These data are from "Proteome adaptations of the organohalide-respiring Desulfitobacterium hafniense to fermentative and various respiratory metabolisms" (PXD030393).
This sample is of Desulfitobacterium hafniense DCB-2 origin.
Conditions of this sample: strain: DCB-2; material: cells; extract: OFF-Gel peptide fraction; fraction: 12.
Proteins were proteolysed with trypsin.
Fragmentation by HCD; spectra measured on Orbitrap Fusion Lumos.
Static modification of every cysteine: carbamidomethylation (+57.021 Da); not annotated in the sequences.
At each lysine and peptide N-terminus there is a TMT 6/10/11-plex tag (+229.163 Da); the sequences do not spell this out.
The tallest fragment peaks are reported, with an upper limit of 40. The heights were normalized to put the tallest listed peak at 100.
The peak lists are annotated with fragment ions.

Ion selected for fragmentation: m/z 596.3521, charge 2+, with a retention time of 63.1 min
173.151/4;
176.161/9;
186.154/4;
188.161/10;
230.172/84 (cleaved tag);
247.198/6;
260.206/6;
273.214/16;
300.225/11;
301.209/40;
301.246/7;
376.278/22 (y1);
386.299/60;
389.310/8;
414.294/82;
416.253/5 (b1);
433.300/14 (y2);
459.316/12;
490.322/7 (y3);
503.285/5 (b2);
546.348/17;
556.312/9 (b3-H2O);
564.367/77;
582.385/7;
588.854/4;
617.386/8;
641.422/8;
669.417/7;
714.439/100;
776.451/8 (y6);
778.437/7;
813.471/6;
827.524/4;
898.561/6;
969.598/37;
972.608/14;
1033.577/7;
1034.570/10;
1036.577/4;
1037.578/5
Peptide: WSAQGGK
Probability correct: 65%